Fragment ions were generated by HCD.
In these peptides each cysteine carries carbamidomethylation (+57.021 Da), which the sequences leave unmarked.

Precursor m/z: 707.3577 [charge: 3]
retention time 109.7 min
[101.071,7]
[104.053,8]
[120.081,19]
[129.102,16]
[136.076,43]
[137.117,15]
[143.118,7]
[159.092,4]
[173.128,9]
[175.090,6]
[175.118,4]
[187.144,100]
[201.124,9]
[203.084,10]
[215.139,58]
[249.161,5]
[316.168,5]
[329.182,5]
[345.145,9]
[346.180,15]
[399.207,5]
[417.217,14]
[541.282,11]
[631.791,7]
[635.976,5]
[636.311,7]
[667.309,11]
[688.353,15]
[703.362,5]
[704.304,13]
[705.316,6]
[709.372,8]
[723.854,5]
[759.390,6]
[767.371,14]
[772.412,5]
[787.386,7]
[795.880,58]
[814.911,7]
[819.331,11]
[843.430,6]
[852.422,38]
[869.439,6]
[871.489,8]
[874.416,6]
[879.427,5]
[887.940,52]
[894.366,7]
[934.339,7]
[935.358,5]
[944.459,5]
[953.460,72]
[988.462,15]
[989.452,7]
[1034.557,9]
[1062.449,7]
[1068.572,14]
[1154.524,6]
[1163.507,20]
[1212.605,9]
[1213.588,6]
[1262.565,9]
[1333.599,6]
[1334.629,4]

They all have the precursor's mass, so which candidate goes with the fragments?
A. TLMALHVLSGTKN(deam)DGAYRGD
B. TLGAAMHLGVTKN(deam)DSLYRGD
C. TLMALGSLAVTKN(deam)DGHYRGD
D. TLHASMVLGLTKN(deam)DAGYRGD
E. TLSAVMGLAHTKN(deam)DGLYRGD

TLMALGSLAVTKN(deam)DGHYRGD (C). Per candidate, the matched b and y ions number 8 for A, 2 for B, 17 for C, 2 for D and 3 for E.

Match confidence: very high
Fragment matches:
104.053: immonium M
136.076: immonium Y
173.128: internal SL-CO
175.090: internal MA-CO
187.144: a2
201.124: internal SL
203.084: internal MA
215.139: b2
316.168: internal LMA
329.182: internal ALGS
346.180: b3
399.207: b4-H2O
417.217: b4
631.791: y11(2+)
635.976: y18(3+)
636.311: y18(3+) isotope
667.309: y12(2+)
704.304: y6
723.854: y13(2+)
767.371: y14(2+)
795.880: y15(2+)
819.331: y7
852.422: y16(2+)
879.427: y17-NH3(2+)
887.940: y17(2+)
944.459: y18-H2O(2+)
953.460: y18(2+)
1062.449: y9
1163.507: y10
1262.565: y11
1333.599: y12